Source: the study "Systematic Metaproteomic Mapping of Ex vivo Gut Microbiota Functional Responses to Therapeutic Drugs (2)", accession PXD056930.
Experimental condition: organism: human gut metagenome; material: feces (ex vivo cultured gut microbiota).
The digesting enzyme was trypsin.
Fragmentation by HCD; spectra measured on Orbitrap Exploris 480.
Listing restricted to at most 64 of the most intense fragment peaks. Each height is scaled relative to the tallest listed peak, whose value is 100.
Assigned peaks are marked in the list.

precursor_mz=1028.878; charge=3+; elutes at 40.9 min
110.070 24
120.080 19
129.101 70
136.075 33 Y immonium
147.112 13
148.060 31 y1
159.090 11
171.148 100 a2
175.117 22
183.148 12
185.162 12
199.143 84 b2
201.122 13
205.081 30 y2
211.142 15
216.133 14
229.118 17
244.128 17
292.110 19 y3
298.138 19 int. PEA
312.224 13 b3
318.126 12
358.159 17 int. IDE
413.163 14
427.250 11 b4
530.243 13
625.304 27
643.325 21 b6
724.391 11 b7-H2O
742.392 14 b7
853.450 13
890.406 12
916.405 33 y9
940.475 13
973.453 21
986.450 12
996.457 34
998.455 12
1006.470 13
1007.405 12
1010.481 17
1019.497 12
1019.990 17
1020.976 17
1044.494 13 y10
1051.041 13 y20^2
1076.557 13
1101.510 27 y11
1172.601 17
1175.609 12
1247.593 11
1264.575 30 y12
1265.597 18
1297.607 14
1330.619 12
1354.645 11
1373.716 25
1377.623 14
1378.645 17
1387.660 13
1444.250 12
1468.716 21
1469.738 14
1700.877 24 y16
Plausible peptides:
  VVIDESVIEGQSKPLLIYGKPEAQQASGE: 0.99
Explained intensity: 42%
Order not fixed by the main ion series: E5-S6, I8-E9, G10-K13, P14-I17, P21-A26